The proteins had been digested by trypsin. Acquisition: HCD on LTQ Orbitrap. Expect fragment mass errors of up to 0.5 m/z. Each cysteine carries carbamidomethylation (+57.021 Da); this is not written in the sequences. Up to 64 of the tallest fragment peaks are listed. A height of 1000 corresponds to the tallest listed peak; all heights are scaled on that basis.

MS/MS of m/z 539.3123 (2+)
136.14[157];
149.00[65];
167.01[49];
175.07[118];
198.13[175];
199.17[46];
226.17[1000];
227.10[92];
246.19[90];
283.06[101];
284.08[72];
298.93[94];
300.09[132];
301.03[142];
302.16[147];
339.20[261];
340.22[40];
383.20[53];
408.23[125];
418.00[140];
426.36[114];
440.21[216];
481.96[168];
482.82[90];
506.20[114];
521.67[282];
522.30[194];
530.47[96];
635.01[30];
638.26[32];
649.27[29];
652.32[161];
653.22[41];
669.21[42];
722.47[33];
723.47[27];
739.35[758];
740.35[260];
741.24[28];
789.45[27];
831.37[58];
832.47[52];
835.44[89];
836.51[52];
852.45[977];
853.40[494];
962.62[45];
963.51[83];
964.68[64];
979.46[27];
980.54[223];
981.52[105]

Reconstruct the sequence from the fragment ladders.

The precursor at m/z 539.3123 with charge 2+ has a neutral mass of 1076.610 Da.

y series, C-terminal residue first, counted from water plus a proton (19.018):
y1 175.07: +156.05 = R
y2 246.19: +71.12 = A
y3 383.20: +137.01 = H
y4 440.21: +57.01 = G
y6 652.32: +212.11 = a gap that may be D + P, or L/I + V (this step gives no order)
y7 739.35: +87.03 = S
y8 852.45: +113.10 = L/I
y9 980.54: +128.09 = K/Q
From: last y ion; to: whole peptide (MH+); difference: 97.08 = P

b series, read from the N-terminus, beginning at a proton (1.007):
b2 226.17: +225.16 = a gap that may be K/Q + P (this step gives no order)
b3 339.20: +113.03 = L/I
b4 426.36: +87.16 = S
b6 638.26: +211.90 = a gap that may be D + P, or L/I + V (this step gives no order)
b8 832.47: +194.21 = a gap that may be G + H, or P + P (this step gives no order)
Delta mass, final b ion to full peptide (MH+ minus water): 227.14 = a gap that may be A + R, or K/Q + V, or L/I + N (this step gives no order)

These singly charged ions give only part of the sequence: P(K/Q)LS<gap 211.90>GHAR. L is written for L/I.

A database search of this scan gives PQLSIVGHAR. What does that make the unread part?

The gap of 211.90 is IV, calculated 212.152.
The whole peptide comes to 1076.609 Da, against 1076.610 measured.

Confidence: 99%
Labelled peaks: [(175.07, "y1"), (198.13, "a2"), (226.17, "b2"), (246.19, "y2"), (339.20, "b3"), (383.20, "y3"), (408.23, "b4-H2O"), (426.36, "b4"), (440.21, "y4"), (522.30, "b5-NH3 or y5-NH3"), (530.47, "parent-H2O^2+"), (638.26, "b6"), (652.32, "y6"), (653.22, "y6 isotope"), (722.47, "y7-NH3"), (739.35, "y7"), (740.35, "y7 isotope"), (832.47, "b8"), (835.44, "y8-NH3"), (836.51, "y8-NH3 isotope"), (852.45, "y8"), (853.40, "y8 isotope"), (962.62, "y9-H2O"), (963.51, "y9-NH3"), (964.68, "y9-NH3 isotope"), (980.54, "y9"), (981.52, "y9 isotope")]